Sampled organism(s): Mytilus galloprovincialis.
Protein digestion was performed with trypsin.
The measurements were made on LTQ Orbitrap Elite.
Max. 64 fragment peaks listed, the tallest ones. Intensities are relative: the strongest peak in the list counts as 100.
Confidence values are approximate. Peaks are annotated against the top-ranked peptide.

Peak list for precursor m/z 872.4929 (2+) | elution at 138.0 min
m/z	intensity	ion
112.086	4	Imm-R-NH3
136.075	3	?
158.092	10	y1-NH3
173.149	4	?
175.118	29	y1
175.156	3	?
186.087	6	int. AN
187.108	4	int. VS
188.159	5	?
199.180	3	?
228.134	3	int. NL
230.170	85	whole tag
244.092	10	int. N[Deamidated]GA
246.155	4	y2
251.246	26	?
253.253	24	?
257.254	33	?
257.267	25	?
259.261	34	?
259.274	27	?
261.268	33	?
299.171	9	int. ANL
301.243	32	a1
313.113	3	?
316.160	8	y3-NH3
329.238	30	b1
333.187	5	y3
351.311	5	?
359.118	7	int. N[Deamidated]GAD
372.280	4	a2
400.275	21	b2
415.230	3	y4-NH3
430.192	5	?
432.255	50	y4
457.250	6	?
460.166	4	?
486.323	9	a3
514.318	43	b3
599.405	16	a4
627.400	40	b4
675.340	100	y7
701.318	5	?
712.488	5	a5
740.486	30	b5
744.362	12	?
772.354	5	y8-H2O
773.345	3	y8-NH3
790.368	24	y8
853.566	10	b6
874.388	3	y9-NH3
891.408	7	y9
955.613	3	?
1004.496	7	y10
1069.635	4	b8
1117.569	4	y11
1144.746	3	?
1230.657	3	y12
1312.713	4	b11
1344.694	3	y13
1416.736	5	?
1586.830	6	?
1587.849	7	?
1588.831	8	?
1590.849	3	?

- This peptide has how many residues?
  Its length is 15 residues.

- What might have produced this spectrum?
  [TMT6plex]-VANLLLTN[Deamidated]GADVSAR (99%)

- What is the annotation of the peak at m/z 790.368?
  The peak at m/z 790.368 belongs to y8, i.e. the last 8 residues (NGADVSAR), charge 1+.

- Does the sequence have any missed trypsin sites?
  There are none.

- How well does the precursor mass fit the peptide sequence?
  Referenced to the computed m/z of 872.4938, the error is -1.0 ppm.

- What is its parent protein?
  Ion transport domain-containing protein (MGAL_10B009015, A0A8B6GIP7), residues 633 to 647 (other genes whose proteins hold it: 1).